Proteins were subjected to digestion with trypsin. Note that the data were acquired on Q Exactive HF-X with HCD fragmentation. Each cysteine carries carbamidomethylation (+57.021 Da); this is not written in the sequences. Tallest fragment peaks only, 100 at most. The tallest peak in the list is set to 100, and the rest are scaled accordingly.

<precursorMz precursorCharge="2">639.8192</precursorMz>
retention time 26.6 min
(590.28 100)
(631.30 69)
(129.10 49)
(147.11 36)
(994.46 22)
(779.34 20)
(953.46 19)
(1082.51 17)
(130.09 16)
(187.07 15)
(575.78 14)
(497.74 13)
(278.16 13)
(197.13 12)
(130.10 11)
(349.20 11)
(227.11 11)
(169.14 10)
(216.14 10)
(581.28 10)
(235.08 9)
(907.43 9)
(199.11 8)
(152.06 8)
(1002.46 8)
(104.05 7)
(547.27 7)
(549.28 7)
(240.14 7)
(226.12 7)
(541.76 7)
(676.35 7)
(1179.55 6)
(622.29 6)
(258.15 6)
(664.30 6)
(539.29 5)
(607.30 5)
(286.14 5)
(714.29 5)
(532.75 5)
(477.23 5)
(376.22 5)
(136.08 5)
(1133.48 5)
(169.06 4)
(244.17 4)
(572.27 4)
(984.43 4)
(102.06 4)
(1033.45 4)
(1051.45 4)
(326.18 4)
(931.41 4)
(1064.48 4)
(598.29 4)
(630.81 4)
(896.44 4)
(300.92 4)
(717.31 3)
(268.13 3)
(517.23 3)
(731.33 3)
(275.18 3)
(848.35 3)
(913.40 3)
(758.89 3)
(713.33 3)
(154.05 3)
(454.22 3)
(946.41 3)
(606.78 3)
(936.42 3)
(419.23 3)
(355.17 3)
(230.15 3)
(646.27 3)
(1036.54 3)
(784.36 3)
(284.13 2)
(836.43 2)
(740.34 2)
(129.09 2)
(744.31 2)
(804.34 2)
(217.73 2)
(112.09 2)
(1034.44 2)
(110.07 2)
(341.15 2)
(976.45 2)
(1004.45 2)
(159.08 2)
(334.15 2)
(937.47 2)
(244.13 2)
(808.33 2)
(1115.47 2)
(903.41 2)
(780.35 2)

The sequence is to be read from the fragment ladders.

The precursor at m/z 639.8192 with charge 2+ has a neutral mass of 1277.624 Da.

y ladder as read from the C-terminus, with water plus a proton (19.018) as the base:
y1 147.11: +128.09 = K
y2 275.18: +128.07 = Q
y3 376.22: +101.04 = T
y4 539.29: +163.07 = Y
y5 676.35: +137.06 = H
y7 896.44: +220.09 = a gap that may be G + Y (this step gives no order)
y8 953.46: +57.02 = G
y9 1082.51: +129.05 = E
Subtract the last y ion from the whole peptide (MH+): 196.12 = a gap that may be P + V (this step gives no order)

In the b series, reading runs from the N-terminus and begins at a proton (1.007):
b2 197.13: +196.12 = a gap that may be P + V (this step gives no order)
b3 326.18: +129.05 = E
b ion 903.41: +577.23 = residues not identified by this step
b ion 1004.45: +101.04 = T
What remains between the final b ion and the whole peptide (MH+, less water)? 256.17 = a gap that may be K + K, or K + Q (this step gives no order)

Sequence with mass gaps: [196.12 Da]EG[220.09 Da]HYTQK.

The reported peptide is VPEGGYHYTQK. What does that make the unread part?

VP accounts for the 196.12 gap (calc. 196.121).
GY accounts for the 220.09 gap (calc. 220.085).
The peptide's calculated mass is 1277.604 Da.

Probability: 0.99
Ions assigned:
| m/z | ion |
|---|---|
| 102.06 | imm E |
| 110.07 | imm H |
| 129.10 | y(1)-18 |
| 130.09 | y(1)-17 |
| 136.08 | imm Y |
| 147.11 | y(1) |
| 169.14 | a(2) |
| 197.13 | b(2) |
| 199.11 | PE-28 internal |
| 227.11 | PE internal |
| 258.15 | y(2)-17 |
| 275.18 | y(2) |
| 284.13 | PEG internal |
| 326.18 | b(3) |
| 341.15 | PEGG internal |
| 376.22 | y(3) |
| 477.23 | y(8)^2+ |
| 532.75 | y(9)-18^2+ |
| 539.29 | y(4) |
| 541.76 | y(9)^2+ |
| 581.28 | y(10)-18^2+ |
| 590.28 | y(10)^2+ |
| 630.81 | prec-18^2+ |
| 631.30 | prec-17^2+ |
| 676.35 | y(5) |
| 896.44 | y(7) |
| 903.41 | b(8) |
| 953.46 | y(8) |
| 1004.45 | b(9) |
| 1082.51 | y(9) |
Probably co-isolated: EGVSKDDAEAMK/2 at m/z 640.30, with b(2) 187.07, y(2) 278.16, b(3) 286.14, y(3) 349.20, y(5) 549.28, y(6) 664.30, b(7) 731.33, y(7) 779.34, y(8) 907.43, b(9) 931.41, y(9) 994.46, b(10) 1002.46